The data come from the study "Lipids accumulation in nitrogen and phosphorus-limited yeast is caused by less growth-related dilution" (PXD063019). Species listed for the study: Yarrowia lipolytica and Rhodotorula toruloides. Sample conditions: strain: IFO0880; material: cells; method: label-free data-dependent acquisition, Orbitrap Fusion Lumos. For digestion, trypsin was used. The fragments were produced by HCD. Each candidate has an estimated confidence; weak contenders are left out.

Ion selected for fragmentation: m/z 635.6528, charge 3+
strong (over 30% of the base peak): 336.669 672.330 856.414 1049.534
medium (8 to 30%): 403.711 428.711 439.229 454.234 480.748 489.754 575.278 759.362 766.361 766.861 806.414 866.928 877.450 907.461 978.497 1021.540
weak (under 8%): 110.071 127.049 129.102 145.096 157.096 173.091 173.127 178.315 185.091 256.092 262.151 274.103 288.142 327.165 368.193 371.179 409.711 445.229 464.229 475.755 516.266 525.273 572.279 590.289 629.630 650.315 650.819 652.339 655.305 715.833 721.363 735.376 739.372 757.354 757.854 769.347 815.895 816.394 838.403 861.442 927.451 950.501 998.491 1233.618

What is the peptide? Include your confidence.
TAPRPESPAAAPSPPSESR (prob. 0.99)

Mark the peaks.
y2 262.15
y5 575.28
y5^2+ 288.14
y6 672.33
y6^2+ 336.67
y7 759.36
y8 856.41
y8^2+ 428.71
y9 927.45
y9^2+ 464.23
y10 998.49
y17^2+ 866.93
b2 173.09
b6 652.34
b7 739.37
b9 907.46
b9^2+ 454.23
b10 978.50
b10^2+ 489.75
b11 1049.53
b11^2+ 525.27
b13 1233.62
y6-NH3 655.31
y7-H2O^2+ 371.18
y8-H2O 838.40
b7-H2O 721.36
b8-H2O^2+ 409.71
b9-H2O^2+ 445.23
b10-H2O^2+ 480.75
b11-H2O^2+ 516.27
a2 145.10
a10 950.50
a11 1021.54
internal SP-CO 157.10
internal SP 185.09
internal SPAA 327.17

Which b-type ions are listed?
b2, b6, b7, b9, b10, b11 and b13.